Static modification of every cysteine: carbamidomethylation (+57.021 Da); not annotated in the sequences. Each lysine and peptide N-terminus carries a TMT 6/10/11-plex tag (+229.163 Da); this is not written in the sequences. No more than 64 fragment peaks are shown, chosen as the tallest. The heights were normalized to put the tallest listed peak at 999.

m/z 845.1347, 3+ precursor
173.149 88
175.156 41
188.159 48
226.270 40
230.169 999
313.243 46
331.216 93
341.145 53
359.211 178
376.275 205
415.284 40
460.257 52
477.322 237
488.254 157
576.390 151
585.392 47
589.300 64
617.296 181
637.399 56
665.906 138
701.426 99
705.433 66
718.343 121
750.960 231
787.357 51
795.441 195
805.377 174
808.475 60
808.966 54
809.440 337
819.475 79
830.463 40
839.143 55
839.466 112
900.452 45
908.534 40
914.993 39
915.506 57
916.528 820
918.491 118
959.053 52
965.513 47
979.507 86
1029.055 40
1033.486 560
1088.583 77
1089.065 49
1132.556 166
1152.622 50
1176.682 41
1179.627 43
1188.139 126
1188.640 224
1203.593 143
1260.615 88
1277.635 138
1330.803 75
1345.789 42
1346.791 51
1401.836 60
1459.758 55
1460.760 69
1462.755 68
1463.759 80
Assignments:
230.169 whole tag
331.216 a1
341.145 int. PNE
359.211 b1
376.275 y1
415.284 int. GK
460.257 a2
477.322 y2
488.254 b2
576.390 y3
585.392 int. VAGK
589.300 a3
617.296 b3
637.399 y7²⁺
665.906 y8²⁺
701.426 y9²⁺
705.433 y4
718.343 b4
750.960 y10²⁺
805.377 b5
808.475 y11²⁺
809.440 b11²⁺
819.475 y5
839.466 precursor-NH3³⁺
900.452 b6-H2O
908.534 y13²⁺
914.993 b13²⁺
916.528 y6
959.053 y14²⁺
979.507 b14²⁺
1033.486 b7
1132.556 b8
1203.593 b9
1260.615 b10
1330.803 y8
1401.836 y9
Top candidate: EEETSIDVAGKPNEVTK
Confidence in the match: almost certain
Lower-ranked matches: none in contention
Calculated monoisotopic mass: 2532.3891 Da | Explained intensity: 75% | Cleavages seen: 16 of 16 | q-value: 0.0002 | Protein match: Monocarboxylate transporter 1 (SLC16A1, P53985) | Position in protein: 463-479 | Protein's organism: Homo sapiens

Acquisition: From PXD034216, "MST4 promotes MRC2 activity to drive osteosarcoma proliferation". Source organism: Homo sapiens. Experimental condition: strain: SaOS-2; material: osteosarcoma cells; tmt mix: MST4 overexpression and empty vector control, three replicates each. Proteolysis was carried out with trypsin. Peptides were fragmented with HCD and the spectra were recorded on Orbitrap Fusion.